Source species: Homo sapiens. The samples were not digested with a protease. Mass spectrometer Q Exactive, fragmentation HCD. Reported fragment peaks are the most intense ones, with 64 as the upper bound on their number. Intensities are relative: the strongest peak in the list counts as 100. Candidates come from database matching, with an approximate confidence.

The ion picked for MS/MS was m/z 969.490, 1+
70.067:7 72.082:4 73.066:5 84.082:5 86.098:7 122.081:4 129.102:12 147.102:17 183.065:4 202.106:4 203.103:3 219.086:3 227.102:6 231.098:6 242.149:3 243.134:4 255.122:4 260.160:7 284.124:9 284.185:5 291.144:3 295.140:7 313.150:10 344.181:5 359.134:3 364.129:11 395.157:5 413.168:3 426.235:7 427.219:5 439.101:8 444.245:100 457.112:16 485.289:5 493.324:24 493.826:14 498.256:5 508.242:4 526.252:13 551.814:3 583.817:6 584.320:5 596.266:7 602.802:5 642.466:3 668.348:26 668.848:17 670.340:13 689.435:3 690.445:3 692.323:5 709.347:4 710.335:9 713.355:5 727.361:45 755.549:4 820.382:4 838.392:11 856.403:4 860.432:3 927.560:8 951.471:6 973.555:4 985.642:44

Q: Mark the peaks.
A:
ion	m/z
y2 +QL	260.160
y4 +PS	444.245
y6 +PE	670.340
y7 +G	727.361
y8 +E	856.403
b2 +LE	243.134
b5 +GPE	526.252
b7 +PS	710.335
b8 +Q	838.392
y2-H2O	242.149
y4-H2O	426.235
y4-NH3	427.219
y7-H2O	709.347
b5-H2O	508.242
b7-H2O	692.323
b8-H2O	820.382
a5	498.256
precursor-H2O	951.471
int(PE)	227.102
int(EGP)	284.124
int(PSQ-H2O)	295.140
int(PSQ)	313.150
int(EGPE)	413.168
immonium P	70.067
immonium L/I	86.098

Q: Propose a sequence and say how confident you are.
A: LEGPEPSQL - 99%

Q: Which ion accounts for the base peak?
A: Ion y4 is the peak at m/z 444.245: the last 4 residues (PSQL), charge 1+.